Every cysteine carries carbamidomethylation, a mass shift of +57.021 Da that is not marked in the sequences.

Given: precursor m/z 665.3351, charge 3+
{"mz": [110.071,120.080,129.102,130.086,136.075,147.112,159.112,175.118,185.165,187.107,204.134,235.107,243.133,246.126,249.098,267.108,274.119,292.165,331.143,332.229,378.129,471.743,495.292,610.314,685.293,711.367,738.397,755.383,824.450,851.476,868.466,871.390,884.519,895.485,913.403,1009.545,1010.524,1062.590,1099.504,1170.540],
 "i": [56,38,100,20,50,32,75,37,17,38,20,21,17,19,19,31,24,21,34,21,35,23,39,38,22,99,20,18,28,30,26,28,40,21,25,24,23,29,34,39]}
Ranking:
  SVIEHW(+3.99)DLDALTDYKGK (strong)
Precursor mass error: +2.1 ppm
Intensity explained: 62%
Backbone bonds with an ion: 10 of 16
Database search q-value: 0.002
Measured neutral mass: 1992.983 Da
Peak annotations: 110.071 [imm. H]; 129.102 [y1-H2O]; 130.086 [y1-NH3]; 136.075 [imm. Y]; 147.112 [y1]; 159.112 [a2]; 187.107 [b2]; 204.134 [y2]; 243.133 [int. IE]; 249.098 [int. EH-H2O]; 267.108 [int. EH]; 292.165 [int. YK]; 332.229 [y3]; 495.292 [y4]; 610.314 [y5]; 711.367 [y6]; 824.450 [y7]; 871.390 [b7]; 895.485 [y8]; 1099.504 [b9]; 1170.540 [b10]

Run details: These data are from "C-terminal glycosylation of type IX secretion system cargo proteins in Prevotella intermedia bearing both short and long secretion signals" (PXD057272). Origin (species): Prevotella intermedia ATCC 25611 = DSM 20706. Experimental condition: strain: ATCC 25611; medium: brain-heart infusion and tryptic soy broth with hemin, vitamin K and cysteine; time: 24 h growth. The proteins had been digested by trypsin. MS/MS acquired on Orbitrap Fusion Lumos.